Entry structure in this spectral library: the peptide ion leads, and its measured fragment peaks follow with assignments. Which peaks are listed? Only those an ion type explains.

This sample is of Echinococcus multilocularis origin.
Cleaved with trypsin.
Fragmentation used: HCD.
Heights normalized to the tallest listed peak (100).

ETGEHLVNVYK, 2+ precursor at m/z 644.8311
102.0555   10.7 a1
110.0717   29.0 immonium H
129.1025   51.9 y1-H2O
130.0865   40.2 y1-NH3
136.0757   100.0 immonium Y
147.1128   67.2 y1
159.0763   5.9 internal-TG
186.1235   5.4 internal-VN-CO
187.0712   9.8 internal-GE
203.1029   8.4 a2
213.0869   8.2 b2-H2O
214.1181   7.3 internal-VN
231.0974   4.8 b2
251.1505   9.4 internal-HL
288.1189   4.9 b3
292.1659   9.1 y2-H2O
310.1759   55.6 y2
313.1855   5.6 internal-VNV
324.1292   6.0 internal-GEH
327.2025   7.2 internal-LVN
409.2410   5.8 y3
436.7534   20.4 y7++
523.2896   12.5 y4
526.2269   5.1 a5
529.7857   7.7 y9++
536.2085   23.7 b5-H2O
554.2150   11.1 b5
580.3118   10.4 y10++
622.3597   16.7 y5
635.8240   23.9 precursor-H2O++
639.3076   7.8 a6
649.2930   20.5 b6-H2O
667.3080   18.2 b6
735.4396   16.1 y6
748.3636   18.4 b7-H2O
766.3719   11.2 b7
862.4045   30.2 b8-H2O
872.4968   13.2 y7
880.4156   23.7 b8
961.4696   22.0 b9-H2O
979.4836   16.4 b9
1058.5626   6.1 y9
Posterior probability: 0.99

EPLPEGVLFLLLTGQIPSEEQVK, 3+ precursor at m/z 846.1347
186.0870   6.7 internal-GQ
197.1278   3.2 internal-LT-H2O
199.1071   3.7 a2
209.0916   2.5 b2-H2O
215.1386   6.6 internal-LT
227.1022   7.2 b2
227.1741   3.0 internal-LL
246.1801   3.0 y2
261.1603   2.9 internal-LF
284.1237   6.8 internal-PEG
287.1347   14.9 internal-TGQ
296.1236   3.3 internal-PSE-H2O
314.1329   4.5 internal-PSE
340.1867   3.4 b3
357.2137   4.1 y3-NH3
374.2414   7.3 y3
383.1917   6.4 internal-PEGV
400.2183   5.0 internal-LTGQ
408.7080   8.6 y7++
443.1772   8.2 internal-PSEE
496.2761   6.1 internal-PEGVL
503.2825   7.8 y4
571.2344   14.5 internal-PSEEQ
593.3294   3.2 internal-PLPEGV
632.3220   3.0 y5
670.3027   11.6 internal-PSEEQV
704.3597   11.4 b7-H2O
719.3558   5.5 y6
722.3666   4.1 b7
798.3954   3.4 y7-H2O
816.4082   100.0 y7
835.4561   11.8 b8
929.4919   12.1 y8
964.5142   6.9 b9-H2O
982.5212   22.3 b9
1040.5223   4.1 y9-NH3
1057.5520   2.9 y9
1095.6068   25.6 b10
1114.5717   15.1 y10
1208.6940   11.9 b11
1215.6208   11.5 y11
Posterior probability: 0.99